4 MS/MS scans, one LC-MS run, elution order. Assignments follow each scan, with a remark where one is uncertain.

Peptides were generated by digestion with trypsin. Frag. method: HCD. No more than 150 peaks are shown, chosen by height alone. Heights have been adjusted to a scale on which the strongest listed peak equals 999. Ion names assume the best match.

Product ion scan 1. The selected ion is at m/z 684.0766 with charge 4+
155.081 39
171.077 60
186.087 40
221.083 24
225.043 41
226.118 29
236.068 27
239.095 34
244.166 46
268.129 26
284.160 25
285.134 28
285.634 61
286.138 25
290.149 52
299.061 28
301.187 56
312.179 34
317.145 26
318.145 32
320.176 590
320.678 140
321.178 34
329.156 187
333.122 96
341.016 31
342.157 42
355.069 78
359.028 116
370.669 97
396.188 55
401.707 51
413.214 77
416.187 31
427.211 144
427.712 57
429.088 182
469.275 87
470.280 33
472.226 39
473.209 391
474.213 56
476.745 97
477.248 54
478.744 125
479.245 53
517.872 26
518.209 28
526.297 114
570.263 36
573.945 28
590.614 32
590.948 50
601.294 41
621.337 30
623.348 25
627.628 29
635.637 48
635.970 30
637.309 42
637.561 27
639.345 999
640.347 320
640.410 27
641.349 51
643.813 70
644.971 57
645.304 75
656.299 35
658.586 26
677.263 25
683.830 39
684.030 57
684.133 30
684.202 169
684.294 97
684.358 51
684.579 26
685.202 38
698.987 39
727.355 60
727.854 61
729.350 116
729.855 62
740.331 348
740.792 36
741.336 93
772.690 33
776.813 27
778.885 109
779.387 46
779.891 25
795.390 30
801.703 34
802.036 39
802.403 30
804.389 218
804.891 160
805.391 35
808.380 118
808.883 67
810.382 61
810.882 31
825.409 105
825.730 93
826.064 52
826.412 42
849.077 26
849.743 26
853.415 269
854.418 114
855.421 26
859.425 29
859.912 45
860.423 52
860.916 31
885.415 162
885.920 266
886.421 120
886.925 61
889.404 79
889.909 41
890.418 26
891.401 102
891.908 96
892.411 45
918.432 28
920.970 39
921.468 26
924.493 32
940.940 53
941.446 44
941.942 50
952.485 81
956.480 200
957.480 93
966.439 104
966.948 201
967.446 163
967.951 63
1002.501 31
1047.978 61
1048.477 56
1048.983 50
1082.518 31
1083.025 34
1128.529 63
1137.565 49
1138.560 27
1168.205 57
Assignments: -
Possible peptides: unknown

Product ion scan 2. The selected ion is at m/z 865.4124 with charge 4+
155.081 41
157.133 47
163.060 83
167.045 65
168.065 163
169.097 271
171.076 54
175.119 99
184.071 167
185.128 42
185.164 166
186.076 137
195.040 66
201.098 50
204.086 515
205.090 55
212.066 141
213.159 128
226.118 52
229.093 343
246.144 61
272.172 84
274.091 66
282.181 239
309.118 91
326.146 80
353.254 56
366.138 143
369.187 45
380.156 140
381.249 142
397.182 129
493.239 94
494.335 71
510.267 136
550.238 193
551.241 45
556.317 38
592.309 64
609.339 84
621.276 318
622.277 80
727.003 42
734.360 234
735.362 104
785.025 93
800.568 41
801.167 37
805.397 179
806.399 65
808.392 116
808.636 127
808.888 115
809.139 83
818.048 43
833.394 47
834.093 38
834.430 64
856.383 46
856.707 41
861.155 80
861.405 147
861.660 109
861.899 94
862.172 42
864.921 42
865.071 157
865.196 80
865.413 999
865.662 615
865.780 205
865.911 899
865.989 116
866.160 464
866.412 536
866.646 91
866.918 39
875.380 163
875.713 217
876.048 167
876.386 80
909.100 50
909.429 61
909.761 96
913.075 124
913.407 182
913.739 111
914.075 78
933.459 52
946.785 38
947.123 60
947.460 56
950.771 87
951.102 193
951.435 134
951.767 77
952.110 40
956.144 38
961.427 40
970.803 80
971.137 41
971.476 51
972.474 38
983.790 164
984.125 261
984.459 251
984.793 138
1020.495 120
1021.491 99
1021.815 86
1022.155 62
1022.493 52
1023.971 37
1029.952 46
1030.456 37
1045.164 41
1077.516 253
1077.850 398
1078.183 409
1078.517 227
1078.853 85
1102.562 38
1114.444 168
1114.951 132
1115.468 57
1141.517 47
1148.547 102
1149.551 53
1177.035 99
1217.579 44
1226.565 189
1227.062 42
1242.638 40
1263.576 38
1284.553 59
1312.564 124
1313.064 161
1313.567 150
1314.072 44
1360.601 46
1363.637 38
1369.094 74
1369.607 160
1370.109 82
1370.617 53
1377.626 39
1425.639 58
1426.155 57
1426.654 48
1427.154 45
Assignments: int. AI-CO 157.133, int. PA 169.097, y1 175.119, int. AI 185.128, int. IV-CO 185.164, a2 201.098, b2-NH3 212.066, int. IV 213.159, b2 229.093, int. PAI 282.181, b3-NH3 309.118, b3 326.146, a4 369.187, b4-NH3 380.156, int. PAIV 381.249, b4 397.182, b5-NH3 493.239, int. PAIVI 494.335, b5 510.267, y4 550.238, y4+i 551.241, b6-NH3 592.309, b6 609.339, y5 621.276, y5+i 622.277, y6 734.360, y6+i 735.362, y7 805.397, y7+i 806.399, y30(4+) 808.392, y30(4+)+i 808.636, y30(4+)+2i 808.888, y30(4+)+3i 809.139, p-NH3(4+) 861.155, p-NH3(4+)+i 861.405, p-NH3(4+)+2i 861.660, p(4+) 865.413, p(4+)+i 865.662, p(4+)+2i 865.911, p(4+)+3i 866.160, y24(3+) 875.380, y24(3+)+i 875.713, y24(3+)+2i 876.048, y24(3+)+3i 876.386, b26(3+) 909.100, b26(3+)+i 909.429, b26(3+)+2i 909.761, y25(3+) 913.075, y25(3+)+i 913.407, y25(3+)+2i 913.739, y25(3+)+3i 914.075, y8 933.459, b27(3+) 946.785, b27(3+)+i 947.123, b27(3+)+2i 947.460, y26(3+) 950.771, y26(3+)+i 951.102, y26(3+)+2i 951.435, y26(3+)+3i 951.767, y27(3+) 983.790, y27(3+)+i 984.125, y27(3+)+2i 984.459, y27(3+)+3i 984.793, y9 1020.495, y9+i 1021.491, y9+2i 1022.493, y29(3+) 1045.164, y30(3+) 1077.516, y30(3+)+i 1077.850, y30(3+)+2i 1078.183, y30(3+)+3i 1078.517, y11 1148.547, y11+i 1149.551, y12 1263.576, y24(2+) 1312.564, y24(2+)+i 1313.064, y24(2+)+2i 1313.567, y24(2+)+3i 1314.072, y13-NH3 1360.601, y25(2+) 1369.094, y25(2+)+i 1369.607, y25(2+)+2i 1370.109, y25(2+)+3i 1370.617, y13 1377.626, y26(2+) 1425.639
Possible peptides: {"NNPAIVIIGNNGQ(-17.03)IHYDHQNDGASQALASC(+57.02)QR": "15%", "NNPAIVIIGNNGQIHYDHQ(-17.03)NDGASQALASC(+57.02)QR": "15%", "NNPAIVIIGN(-17.03)NGQIHYDHQNDGASQALASC(+57.02)QR": "15%", "NNPAIVIIGNN(-17.03)GQIHYDHQNDGASQALASC(+57.02)QR": "15%"}
These differ only in where the modification sits.

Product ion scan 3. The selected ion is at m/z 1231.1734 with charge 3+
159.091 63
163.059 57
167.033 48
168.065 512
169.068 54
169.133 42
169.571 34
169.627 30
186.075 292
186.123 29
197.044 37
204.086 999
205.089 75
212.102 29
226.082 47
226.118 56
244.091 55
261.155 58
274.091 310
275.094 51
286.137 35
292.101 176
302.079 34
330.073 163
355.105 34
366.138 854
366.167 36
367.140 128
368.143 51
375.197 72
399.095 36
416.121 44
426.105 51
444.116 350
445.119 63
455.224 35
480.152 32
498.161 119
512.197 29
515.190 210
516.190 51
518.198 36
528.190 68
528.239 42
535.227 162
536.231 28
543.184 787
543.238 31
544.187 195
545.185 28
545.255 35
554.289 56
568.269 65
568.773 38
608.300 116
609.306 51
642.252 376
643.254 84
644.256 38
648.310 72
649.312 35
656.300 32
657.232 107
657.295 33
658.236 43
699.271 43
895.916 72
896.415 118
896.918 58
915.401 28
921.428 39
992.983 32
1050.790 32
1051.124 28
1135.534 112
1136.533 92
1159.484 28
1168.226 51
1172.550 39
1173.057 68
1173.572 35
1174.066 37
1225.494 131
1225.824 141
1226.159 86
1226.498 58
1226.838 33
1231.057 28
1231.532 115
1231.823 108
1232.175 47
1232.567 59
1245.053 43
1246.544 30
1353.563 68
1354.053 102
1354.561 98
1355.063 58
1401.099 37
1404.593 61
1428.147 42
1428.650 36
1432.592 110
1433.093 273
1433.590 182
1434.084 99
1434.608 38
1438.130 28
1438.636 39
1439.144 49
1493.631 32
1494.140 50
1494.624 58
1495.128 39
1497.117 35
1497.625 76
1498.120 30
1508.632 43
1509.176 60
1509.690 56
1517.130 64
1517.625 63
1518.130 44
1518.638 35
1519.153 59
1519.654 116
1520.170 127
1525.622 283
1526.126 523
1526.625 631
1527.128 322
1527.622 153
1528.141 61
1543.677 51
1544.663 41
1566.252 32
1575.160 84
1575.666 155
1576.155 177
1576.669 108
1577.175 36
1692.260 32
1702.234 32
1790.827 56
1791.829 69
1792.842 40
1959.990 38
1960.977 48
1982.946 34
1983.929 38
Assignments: int. GEG-H2O 226.082, int. GEG 244.091, y2 261.155, int. VGE 286.137, a3 302.079, b3 330.073, y3 375.197, a4 416.121, b4-H2O 426.105, b4 444.116, b4+i 445.119, a5 515.190, a5+i 516.190, y4-NH3 518.198, y4 535.227, y4+i 536.231, b5 543.184, b5+i 544.187, b5+2i 545.185, b6 642.252, b6+i 643.254, b6+2i 644.256, y5 648.310, y5+i 649.312, b7 699.271, y7 921.428, p-NH3(3+) 1225.494, p-NH3(3+)+i 1225.824, p-NH3(3+)+2i 1226.159, p-NH3(3+)+3i 1226.498, y22(2+) 1353.563, y22(2+)+i 1354.053, y22(2+)+2i 1354.561, y22(2+)+3i 1355.063, y24(2+) 1432.592, y24(2+)+i 1433.093, y24(2+)+2i 1433.590, y24(2+)+3i 1434.084, y26-CH4SO(2+) 1493.631, y26-CH4SO(2+)+i 1494.140, y25(2+) 1497.117, y25(2+)+i 1497.625, y25(2+)+2i 1498.120, y26(2+) 1525.622, y26(2+)+i 1526.126, y26(2+)+2i 1526.625, y26(2+)+3i 1527.128, y12 1543.677, y27(2+) 1575.160, y27(2+)+i 1575.666, y27(2+)+2i 1576.155, y27(2+)+3i 1576.669
Possible peptides: {"C(+39.99)GENVVGEGTGC(+57.02)TAM(+15.99)DQVFHVDC(+57.02)FTC(+57.02)IIC(+57.02)NNK": "70%"}

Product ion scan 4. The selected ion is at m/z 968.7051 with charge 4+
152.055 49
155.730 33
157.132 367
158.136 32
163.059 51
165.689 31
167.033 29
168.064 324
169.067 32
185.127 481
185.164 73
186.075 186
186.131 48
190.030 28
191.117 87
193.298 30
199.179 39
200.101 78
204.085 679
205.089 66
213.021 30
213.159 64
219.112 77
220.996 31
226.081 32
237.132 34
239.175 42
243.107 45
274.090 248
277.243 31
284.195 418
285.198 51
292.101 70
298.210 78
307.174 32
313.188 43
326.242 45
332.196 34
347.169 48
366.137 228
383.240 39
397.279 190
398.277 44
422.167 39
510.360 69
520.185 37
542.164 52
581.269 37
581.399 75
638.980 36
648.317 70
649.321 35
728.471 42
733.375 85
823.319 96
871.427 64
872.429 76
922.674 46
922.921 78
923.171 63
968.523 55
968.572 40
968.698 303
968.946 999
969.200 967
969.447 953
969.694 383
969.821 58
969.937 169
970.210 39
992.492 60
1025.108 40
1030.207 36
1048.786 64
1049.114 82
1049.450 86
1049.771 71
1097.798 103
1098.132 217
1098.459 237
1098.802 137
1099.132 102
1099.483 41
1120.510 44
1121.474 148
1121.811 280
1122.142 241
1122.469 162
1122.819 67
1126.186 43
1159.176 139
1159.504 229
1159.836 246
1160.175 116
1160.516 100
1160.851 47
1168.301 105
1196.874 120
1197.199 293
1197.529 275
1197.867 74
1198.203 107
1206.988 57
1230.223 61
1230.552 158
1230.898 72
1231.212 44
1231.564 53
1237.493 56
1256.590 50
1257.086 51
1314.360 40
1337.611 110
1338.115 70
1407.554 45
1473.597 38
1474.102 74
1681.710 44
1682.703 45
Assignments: y15(2+) 922.921, y10 1230.552, y10+i 1231.564
Possible peptides: {"YN(+0.98)EVNITYSPSGLVTFIQRGTWNEKM(+15.99)EYDQSGK": "20%", "SNSGLATYSPPM(+15.99)GPVSERKGSMISVMSSEGNADTPVSK": "10%", "YNEVN(+0.98)ITYSPSGLVTFIQRGTWNEKM(+15.99)EYDQSGK": "10%"}